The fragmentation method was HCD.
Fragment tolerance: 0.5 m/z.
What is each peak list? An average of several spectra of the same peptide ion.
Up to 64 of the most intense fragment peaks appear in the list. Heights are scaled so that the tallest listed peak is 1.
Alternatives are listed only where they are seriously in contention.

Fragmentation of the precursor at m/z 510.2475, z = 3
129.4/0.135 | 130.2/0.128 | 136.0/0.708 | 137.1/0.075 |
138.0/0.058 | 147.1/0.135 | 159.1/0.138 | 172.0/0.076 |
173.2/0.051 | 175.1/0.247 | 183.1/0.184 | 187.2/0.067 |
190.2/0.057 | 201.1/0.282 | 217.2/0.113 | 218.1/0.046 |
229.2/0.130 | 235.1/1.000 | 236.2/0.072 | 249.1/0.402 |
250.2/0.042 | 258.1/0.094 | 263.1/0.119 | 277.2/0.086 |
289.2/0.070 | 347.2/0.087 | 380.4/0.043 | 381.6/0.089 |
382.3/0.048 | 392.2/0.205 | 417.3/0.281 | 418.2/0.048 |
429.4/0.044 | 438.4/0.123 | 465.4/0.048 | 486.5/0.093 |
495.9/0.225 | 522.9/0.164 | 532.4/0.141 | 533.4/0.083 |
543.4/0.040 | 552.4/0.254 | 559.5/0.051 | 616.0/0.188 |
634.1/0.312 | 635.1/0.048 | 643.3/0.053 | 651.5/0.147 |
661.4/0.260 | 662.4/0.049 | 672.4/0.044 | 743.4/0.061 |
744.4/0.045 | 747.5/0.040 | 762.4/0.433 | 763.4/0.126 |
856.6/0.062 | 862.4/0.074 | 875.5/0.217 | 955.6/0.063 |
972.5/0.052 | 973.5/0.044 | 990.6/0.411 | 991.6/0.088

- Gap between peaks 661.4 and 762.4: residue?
  A difference of 101.0 is observed; it matches threonine (T), residue mass 101.0.

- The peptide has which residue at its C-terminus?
  K, lysine.

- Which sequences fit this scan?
  * DFYLDLTEDNRK (0.99)

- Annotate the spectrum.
  136.0  imm(Y)
147.1  y1
235.1  a2
263.1  b2
381.6  y6++
417.3  y3
418.2  y3 isotope
429.4  y7-H2O++
438.4  y7++
495.9  y8++
532.4  y4
543.4  y9-H2O++
552.4  y9++
634.1  y10++
643.3  y5-H2O
661.4  y5
662.4  y5 isotope
762.4  y6
763.4  y6 isotope
875.5  y7
990.6  y8
991.6  y8 isotope

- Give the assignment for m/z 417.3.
  The ion observed at m/z 417.3 is y3. It represents the last 3 residues (NRK), charge 1+.

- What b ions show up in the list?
  b2.

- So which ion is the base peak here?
  Identity of m/z 235.1: a2 - the first 2 residues (DF), charge 1+, minus CO.

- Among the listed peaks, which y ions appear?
  y1, y3, y4, y5, y6, y7, y8, y9 and y10.